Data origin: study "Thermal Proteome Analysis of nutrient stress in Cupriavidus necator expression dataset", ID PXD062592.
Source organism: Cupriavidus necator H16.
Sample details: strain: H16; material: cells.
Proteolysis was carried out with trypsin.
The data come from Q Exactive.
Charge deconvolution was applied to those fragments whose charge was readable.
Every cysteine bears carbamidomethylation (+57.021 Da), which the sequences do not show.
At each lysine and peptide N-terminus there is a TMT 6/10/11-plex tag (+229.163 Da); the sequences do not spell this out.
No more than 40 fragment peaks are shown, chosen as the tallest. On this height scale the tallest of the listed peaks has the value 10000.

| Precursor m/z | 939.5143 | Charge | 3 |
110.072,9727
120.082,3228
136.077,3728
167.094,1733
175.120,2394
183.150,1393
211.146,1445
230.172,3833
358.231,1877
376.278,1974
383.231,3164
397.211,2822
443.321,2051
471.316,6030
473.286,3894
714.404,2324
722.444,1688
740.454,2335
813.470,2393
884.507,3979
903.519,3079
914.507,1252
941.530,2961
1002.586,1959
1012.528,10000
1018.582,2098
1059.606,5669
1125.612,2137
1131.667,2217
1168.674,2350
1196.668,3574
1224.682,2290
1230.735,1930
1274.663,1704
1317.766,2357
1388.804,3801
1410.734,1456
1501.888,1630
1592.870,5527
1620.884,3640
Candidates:
1) AGIPATYVGHPLADVIPMVPDVAGAR (confidence 0.99)
PTMs: only the fixed ones | Mass error: -1.7 ppm | Intensity explained: 73% | Bond coverage: 12 of 25 | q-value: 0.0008 | From protein: Lipid-A-disaccharide synthase (lpxB, Q0KA29) | Position in protein: 173-198 | Protein's organism: Cupriavidus necator | Measured neutral mass: 2815.521 Da
Labelled peaks: {"175.120": "y1", "473.286": "y5", "1012.528": "y10", "1125.612": "y11", "1224.682": "y12", "1620.884": "y16", "358.231": "b2", "471.316": "b3", "740.454": "b6", "903.519": "b7", "1002.586": "b8", "1059.606": "b9", "1196.668": "b10", "1592.870": "b14", "722.444": "b6-H2O", "1388.804": "b12-H2O", "443.321": "a3", "1168.674": "a10", "183.150": "internal-IP-CO", "211.146": "internal-IP", "383.231": "internal-IPAT", "397.211": "internal-PLAD", "110.072": "H immonium", "136.077": "Y immonium", "230.172": "cleaved tag"}